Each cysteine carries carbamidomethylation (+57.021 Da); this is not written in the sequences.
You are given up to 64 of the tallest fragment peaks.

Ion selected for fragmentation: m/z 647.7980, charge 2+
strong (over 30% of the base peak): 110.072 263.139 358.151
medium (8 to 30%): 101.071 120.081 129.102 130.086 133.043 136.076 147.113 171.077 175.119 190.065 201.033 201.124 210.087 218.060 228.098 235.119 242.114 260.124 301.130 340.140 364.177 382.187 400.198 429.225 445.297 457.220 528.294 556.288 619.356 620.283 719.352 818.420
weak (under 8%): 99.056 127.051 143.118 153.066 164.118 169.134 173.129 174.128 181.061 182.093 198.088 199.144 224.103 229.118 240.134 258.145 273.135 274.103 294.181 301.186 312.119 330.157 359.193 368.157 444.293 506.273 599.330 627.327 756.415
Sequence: GCTSAVVGYHPF, very strong
Precursor error: +0.2 ppm | Bonds covered: 6 of 11 | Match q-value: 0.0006 | Protein match: 1-pyrroline-5-carboxylate dehydrogenase (rocA, P63939) | Protein positions: 472-483 | Species: Staphylococcus aureus | Specificity: one end was not made by the enzyme
Fragment annotation: [(110.072, "immonium H"), (120.081, "immonium F"), (133.043, "immonium C(cam)"), (136.076, "immonium Y"), (190.065, "a2"), (218.060, "b2"), (240.134, "internal-SAV-H2O"), (242.114, "internal-TSA-H2O"), (258.145, "internal-SAV"), (260.124, "internal-TSA"), (263.139, "y2"), (358.151, "internal-GYH"), (359.193, "internal-TSAV"), (382.187, "y3-H2O"), (400.198, "y3"), (457.220, "internal-VGYH"), (620.283, "y5"), (719.352, "y6"), (818.420, "y7")]

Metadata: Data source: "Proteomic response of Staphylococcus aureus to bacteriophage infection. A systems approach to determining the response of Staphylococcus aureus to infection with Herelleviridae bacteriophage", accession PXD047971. Origin (species): Staphylococcus aureus. Conditions of this sample: strain: SA191REV (sequence type 239); material: cells; medium: LB. Proteolytic enzyme: trypsin. The peptides were measured on Q Exactive HF.